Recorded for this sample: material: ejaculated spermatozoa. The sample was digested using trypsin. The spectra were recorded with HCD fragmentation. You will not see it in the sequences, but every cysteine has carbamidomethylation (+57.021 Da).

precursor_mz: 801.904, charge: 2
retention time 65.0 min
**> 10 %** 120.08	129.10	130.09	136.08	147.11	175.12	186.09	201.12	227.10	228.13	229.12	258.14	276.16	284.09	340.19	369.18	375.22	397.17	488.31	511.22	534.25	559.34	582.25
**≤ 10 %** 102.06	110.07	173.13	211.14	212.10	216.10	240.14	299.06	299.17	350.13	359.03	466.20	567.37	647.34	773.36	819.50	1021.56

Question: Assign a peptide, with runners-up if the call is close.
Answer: (pyro)-QGDINASDFLALVEK, 0.99

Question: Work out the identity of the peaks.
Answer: 102.06 = imm(E); 120.08 = imm(F); 129.10 = y1-H2O+; 130.09 = y1-NH3+; 147.11 = y1+; 186.09 = int NA; 201.12 = int DI-CO; 228.13 = int IN; 229.12 = int DI; 258.14 = y2-H2O+; 276.16 = y2+; 284.09 = b3+; 299.17 = int INA; 350.13 = int SDF; 369.18 = a4+; 375.22 = y3+; 397.17 = b4+; 488.31 = y4+; 511.22 = b5+; 559.34 = y5+; 582.25 = b6+; 819.50 = y7+; 1021.56 = y9+

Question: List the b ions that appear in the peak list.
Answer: b3, b4, b5 and b6.

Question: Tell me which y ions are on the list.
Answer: y1, y2, y3, y4, y5, y7 and y9.

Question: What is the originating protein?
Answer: EF-hand calcium-binding domain-containing protein 6 (EFCAB6, Q5THR3), residues 1340 to 1354.

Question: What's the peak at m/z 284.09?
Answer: Ion b3+ is the peak at m/z 284.09: the first 3 residues (QGD), charge 1+.